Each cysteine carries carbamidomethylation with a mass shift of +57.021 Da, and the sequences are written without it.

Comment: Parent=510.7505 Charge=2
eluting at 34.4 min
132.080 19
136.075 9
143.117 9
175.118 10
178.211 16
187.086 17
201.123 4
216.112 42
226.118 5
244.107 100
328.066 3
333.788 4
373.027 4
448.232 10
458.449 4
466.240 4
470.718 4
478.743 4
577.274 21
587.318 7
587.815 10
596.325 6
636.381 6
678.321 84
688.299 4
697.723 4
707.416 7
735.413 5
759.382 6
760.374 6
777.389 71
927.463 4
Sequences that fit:
* GWVTECLR, probability 0.99
Modified residues: only the fixed ones; Calculated monoisotopic mass: 1019.4859 Da; Error: +0.6 ppm; Bonds covered: 5 of 7; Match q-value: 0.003; Source protein: Hydroxymethylpyrimidine/phosphomethylpyrimidine kinase (thiD, A0QQP1); Residues: 249-256; Neutral mass: 1019.486 Da
Peak annotations:
- 175.12: y(1)
- 201.12: VT internal
- 216.11: a(2)
- 244.11: b(2)
- 448.23: y(3)
- 577.27: y(4)
- 678.32: y(5)
- 759.38: y(6)-H2O
- 777.39: y(6)
Apparently also in the isolation window: IHNTLVGIQGGEIAAVYRK, charge 4, m/z 510.54; its peaks: b(4) 466.24, y(5) 636.38, y(6) 707.42, b(7) 735.41

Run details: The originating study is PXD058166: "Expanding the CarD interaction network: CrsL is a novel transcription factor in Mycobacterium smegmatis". The sample was sourced from Mycolicibacterium smegmatis. Experimental condition: material: cells; genotype: wild type (untagged); time: stationary phase (24 h); medium: Middlebrook 7H9 with 0.2% glycerol and 0.05% Tween 80; extract: anti-FLAG immunoprecipitation eluate. Cleaved with trypsin. Run on Orbitrap Fusion Lumos, fragmented with HCD.